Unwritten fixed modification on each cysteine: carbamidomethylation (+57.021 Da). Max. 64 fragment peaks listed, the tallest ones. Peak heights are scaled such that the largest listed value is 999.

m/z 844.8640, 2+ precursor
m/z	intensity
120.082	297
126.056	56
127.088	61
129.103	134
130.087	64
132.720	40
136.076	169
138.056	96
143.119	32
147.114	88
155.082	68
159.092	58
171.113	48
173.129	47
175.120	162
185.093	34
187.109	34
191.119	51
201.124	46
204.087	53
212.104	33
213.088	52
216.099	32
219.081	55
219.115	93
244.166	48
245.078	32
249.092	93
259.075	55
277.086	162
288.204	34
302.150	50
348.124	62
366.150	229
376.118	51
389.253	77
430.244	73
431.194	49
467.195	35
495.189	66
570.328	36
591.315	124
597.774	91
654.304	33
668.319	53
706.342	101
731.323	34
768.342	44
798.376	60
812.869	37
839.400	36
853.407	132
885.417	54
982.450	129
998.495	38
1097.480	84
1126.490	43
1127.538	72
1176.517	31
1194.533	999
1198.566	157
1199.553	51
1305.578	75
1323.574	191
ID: FAM(ox)EPDEFDSDTLR
Assignment confidence: secure
Monoisotopic mass: 1687.7036 Da | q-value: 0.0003 | From protein: Protein disulfide-isomerase (PDIA4, F6WGL8) | Protein positions: 1089-1102 | Taxon: Equus caballus | Observed mass: 1687.713 Da
Annotation: 120.082: Imm-F, 175.120: y1, 185.093: internal PD-CO, 191.119: a2, 213.088: internal PD, 219.081: internal AM(ox), 219.115: b2, 245.078: internal DE, 249.092: internal M(ox)E-CO, 259.075: internal M(ox)E-H2O, 277.086: internal M(ox)E, 288.204: y2, 302.150: b3-CH4SO, 348.124: internal AM(ox)E, 366.150: b3, 389.253: y3, 431.194: b4-CH4SO, 467.195: a4, 495.189: b4, 591.315: y5, 597.774: y10(2+), 706.342: y6, 812.869: prec-CH4SO(2+), 853.407: y7, 982.450: y8, 1097.480: y9, 1176.517: y10-H2O, 1194.533: y10, 1305.578: y11-H2O, 1323.574: y11

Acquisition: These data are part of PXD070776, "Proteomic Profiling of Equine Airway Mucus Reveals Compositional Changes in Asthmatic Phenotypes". The sample comes from Equus caballus. Sample conditions: material: airway mucus from bronchoalveolar lavage fluid; extract: Alcian Blue precipitated mucus pellet, FASP tryptic digest. The protease here was trypsin. The instrument was Q Exactive HF, and the fragmentation method was HCD.